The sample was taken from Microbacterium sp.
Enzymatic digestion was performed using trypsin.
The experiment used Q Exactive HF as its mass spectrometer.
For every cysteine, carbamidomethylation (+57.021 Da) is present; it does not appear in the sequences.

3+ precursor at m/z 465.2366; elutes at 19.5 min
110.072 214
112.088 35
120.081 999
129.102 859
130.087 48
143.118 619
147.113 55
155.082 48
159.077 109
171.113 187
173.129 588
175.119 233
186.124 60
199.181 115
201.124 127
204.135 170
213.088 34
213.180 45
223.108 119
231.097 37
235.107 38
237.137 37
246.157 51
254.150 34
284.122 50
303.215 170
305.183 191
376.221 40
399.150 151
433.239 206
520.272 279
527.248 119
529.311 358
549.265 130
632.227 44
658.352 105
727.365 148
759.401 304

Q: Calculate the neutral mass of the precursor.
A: The m/z less the proton mass (1.00728), all multiplied by 3, is 1392.688 Da.

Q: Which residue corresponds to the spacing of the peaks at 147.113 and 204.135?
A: The difference is 57.022, which corresponds to glycine (G), residue mass 57.021.

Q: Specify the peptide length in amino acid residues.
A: 14 residues.

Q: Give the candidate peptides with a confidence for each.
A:
  SLKPGEDFSGATGK (near certain)

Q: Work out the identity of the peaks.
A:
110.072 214 none
112.088 35 none
120.081 999 F immonium
129.102 859 y1-H2O
130.087 48 y1-NH3
143.118 619 none
147.113 55 y1
155.082 48 none
159.077 109 none
171.113 187 none
173.129 588 a2
175.119 233 none
186.124 60 y2-H2O
199.181 115 none
201.124 127 b2
204.135 170 y2
213.088 34 none
213.180 45 none
223.108 119 none
231.097 37 none
235.107 38 none
237.137 37 none
246.157 51 none
254.150 34 none
284.122 50 none
303.215 170 none
305.183 191 y3
376.221 40 y4
399.150 151 internal-PGED
433.239 206 y5
520.272 279 y6
527.248 119 none
529.311 358 none
549.265 130 none
632.227 44 none
658.352 105 none
727.365 148 b7
759.401 304 none

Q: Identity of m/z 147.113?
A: m/z 147.113 is y1: the last residue (K), charge 1+.

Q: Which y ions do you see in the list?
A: y1, y2, y3, y4, y5 and y6.

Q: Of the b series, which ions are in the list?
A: b2 and b7.